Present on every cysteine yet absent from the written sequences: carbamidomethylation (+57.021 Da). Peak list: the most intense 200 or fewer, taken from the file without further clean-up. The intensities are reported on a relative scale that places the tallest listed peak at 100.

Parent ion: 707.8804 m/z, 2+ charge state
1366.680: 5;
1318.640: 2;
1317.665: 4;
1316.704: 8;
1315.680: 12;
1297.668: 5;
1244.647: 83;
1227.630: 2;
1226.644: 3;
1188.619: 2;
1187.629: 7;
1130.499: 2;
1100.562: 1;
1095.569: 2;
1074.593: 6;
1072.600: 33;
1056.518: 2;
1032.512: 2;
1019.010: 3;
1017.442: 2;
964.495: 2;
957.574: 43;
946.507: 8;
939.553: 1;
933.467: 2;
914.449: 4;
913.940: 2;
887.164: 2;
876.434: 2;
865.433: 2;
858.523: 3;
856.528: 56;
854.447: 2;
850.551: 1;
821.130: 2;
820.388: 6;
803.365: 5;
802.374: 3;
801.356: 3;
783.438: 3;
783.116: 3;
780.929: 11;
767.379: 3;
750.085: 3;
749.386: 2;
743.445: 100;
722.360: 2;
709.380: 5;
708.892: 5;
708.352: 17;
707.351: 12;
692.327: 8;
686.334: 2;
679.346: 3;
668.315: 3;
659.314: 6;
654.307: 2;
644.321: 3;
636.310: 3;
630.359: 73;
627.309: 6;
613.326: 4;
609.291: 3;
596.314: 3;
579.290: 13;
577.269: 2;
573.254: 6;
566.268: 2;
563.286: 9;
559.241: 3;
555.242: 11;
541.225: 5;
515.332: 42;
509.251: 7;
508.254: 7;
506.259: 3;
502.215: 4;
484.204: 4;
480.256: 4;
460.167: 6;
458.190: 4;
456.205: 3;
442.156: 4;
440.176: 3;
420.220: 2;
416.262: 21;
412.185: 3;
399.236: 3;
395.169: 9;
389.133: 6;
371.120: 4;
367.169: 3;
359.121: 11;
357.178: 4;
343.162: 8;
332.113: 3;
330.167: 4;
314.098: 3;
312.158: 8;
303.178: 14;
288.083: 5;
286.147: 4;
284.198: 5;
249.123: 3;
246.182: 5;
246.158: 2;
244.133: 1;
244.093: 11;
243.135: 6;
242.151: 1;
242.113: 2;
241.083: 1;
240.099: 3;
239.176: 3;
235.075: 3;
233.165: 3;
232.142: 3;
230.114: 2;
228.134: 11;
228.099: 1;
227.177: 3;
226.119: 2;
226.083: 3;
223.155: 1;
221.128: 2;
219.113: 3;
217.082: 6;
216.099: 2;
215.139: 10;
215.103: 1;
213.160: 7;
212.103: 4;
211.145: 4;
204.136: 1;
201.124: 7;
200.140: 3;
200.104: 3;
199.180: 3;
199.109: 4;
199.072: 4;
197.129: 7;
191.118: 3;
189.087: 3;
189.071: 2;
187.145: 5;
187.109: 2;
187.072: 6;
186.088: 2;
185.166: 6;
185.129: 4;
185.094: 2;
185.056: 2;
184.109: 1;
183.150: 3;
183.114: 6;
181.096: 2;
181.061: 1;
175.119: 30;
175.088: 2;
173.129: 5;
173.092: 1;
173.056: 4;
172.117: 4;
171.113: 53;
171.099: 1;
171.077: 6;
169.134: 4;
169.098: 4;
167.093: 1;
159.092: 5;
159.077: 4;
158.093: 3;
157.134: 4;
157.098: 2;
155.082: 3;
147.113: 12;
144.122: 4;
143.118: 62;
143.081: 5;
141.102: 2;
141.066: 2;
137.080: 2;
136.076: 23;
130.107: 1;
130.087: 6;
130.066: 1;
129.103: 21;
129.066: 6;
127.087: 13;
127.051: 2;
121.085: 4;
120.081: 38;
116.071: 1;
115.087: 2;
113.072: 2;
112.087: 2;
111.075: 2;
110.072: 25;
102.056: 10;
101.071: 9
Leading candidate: VAGDDTLLDVIQR, very high
Elemental formula: C60H103N17O22
Theoretical neutral mass: 1413.7464 Da
Bonds covered: 12 of 12
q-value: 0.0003
Observed mass: 1413.746 Da
Order taken from the database: none
Peak annotations: imm Q (101.071) | imm R-17 (112.087) | int AG (129.066) | a2 (143.118) | a2 13C (144.122) | y1-17 (158.093) | b2 (171.113) | b2 13C (172.117) | int GD (173.056) | y1 (175.119) | int VI-28 (185.166) | int DV-28 (187.109) | int TL-28 (187.145) | int DT-28 (189.087) | int TL-18 (197.129) | int DT-18 (199.072) | int LL-28 (199.180) | a3 (200.140) | int VI (213.160) | int DV (215.103) | int TL (215.139) | int DT (217.082) | int LL (227.177) | b3 (228.134) | int IQ (242.151) | int AGD (244.093) | int GDD (288.083) | y2 (303.178) | int DTL-18 (312.158) | int DTL (330.167) | b4 (343.162) | int AGDD (359.121) | int GDDT (389.133) | y3-17 (399.236) | y3 (416.262) | b5-18 (440.176) | b5 (458.190) | y4 (515.332) | b6-18 (541.225) | b6 (559.241) | y5-17 (613.326) | y5 (630.359) | b7-18 (654.307) | y6 (743.445) | y7 (856.528) | y8 (957.574) | y9 (1072.600) | y10 (1187.629) | y11-18 (1226.644) | y11-17 (1227.630) | y11 (1244.647) | y12-18 (1297.668) | y12 (1315.680)

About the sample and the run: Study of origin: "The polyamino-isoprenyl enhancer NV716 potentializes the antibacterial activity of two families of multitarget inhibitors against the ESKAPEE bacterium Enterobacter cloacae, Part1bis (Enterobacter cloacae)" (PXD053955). The sample was obtained from Enterobacter cloacae. The sample: strain: ATCC 23355; material: cell lysate; extract: streptavidin enrichment of click-labelled proteins. Proteins were digested with trypsin. Instrument used: Q Exactive Plus. Processing: isotope clusters collapsed and converted to charge 1; other peaks left as measured.